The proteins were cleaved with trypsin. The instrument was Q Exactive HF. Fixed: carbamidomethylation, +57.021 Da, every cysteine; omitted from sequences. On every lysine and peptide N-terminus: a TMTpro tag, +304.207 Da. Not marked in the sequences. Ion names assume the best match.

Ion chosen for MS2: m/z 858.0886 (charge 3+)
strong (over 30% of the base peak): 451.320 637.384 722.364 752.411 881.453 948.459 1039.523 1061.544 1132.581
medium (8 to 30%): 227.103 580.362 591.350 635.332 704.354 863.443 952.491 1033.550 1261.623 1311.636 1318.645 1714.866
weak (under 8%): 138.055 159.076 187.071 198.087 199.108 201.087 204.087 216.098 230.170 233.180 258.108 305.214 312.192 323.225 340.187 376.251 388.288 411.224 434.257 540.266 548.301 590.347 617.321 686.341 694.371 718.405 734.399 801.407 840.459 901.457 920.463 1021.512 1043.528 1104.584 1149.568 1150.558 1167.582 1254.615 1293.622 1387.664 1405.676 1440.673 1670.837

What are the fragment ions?
948.46 b6, 722.36 b4, 1061.54 b7, 752.41 y4, 637.38 y3, 1132.58 b8, 451.32 y1, 881.45 y5, 1039.52 y7, 952.49 y6, 1261.62 b9, 704.35 b4-H2O, 227.10 int PE, 635.33 b3, 580.36 y2, 863.44 y5-H2O, 1318.65 b10, 1033.55 a7, 1311.64 y10, 201.09 int AE, 434.26 b1, 920.46 a6, 1405.68 b11, 694.37 a4, 548.30 b2, 216.10 int SQ, 340.19 int PEI, 1021.51 y7-H2O, 305.21 cleaved tag, 199.11 int PE-CO, 1167.58 y8, 198.09 int SQ-H2O, 1150.56 y8-NH3, 1440.67 y11, 258.11 int AEG, 1293.62 y10-H2O, 1387.66 b11-H2O, 411.22 int PEIA, 1043.53 b7-H2O, 617.32 b3-H2O, 1104.58 a8, 1149.57 y8-H2O, 540.27 int PEIAE, 1254.62 y9, 801.41 b5-H2O, 159.08 int SA, 734.40 y4-H2O, 187.07 int EG

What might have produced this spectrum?
1. ENSSPEIAEGSQSAEN(deam)GEK (99%)

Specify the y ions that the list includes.
y1, y2, y3, y4, y5, y6, y7, y8, y9, y10 and y11.

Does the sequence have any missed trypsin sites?
No missed cleavages.

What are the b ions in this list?
b1, b2, b3, b4, b6, b7, b8, b9, b10 and b11.